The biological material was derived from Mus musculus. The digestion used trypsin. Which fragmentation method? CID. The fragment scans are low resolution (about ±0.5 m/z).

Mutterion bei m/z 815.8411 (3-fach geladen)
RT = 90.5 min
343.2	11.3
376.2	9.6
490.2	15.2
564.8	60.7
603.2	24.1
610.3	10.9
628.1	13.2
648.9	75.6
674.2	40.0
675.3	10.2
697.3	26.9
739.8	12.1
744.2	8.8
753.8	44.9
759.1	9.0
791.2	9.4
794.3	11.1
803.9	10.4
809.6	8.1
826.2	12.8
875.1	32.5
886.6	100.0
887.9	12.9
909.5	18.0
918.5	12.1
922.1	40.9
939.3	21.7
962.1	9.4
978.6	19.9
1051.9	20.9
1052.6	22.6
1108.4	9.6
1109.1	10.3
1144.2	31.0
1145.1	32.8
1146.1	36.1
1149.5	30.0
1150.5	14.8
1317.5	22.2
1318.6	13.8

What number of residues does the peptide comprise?
Peptide length = 16 residues.

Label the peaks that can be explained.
[(886.6, "y12++"), (648.9, "b8++"), (564.8, "b6++"), (753.8, "b10++"), (922.1, "y13++"), (674.2, "b4+"), (875.1, "b12++"), (1149.5, "y8+"), (697.3, "y4+ or b9++"), (603.2, "b3+"), (1317.5, "y10+"), (939.3, "y6+"), (1051.9, "y15++"), (978.6, "y14++"), (909.5, "b13-H2O++"), (490.2, "b2+"), (1150.5, "y8+ isotope"), (1318.6, "y10+ isotope"), (826.2, "y5+"), (918.5, "b13++"), (343.2, "b1+"), (610.3, "y3+"), (675.3, "b4+ isotope"), (376.2, "y1+"), (962.1, "b14++")]

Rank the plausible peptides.
  [TMT6plex]-LFLAPK[TMT6plex]PAPILESSFK[TMT6plex] (0.99)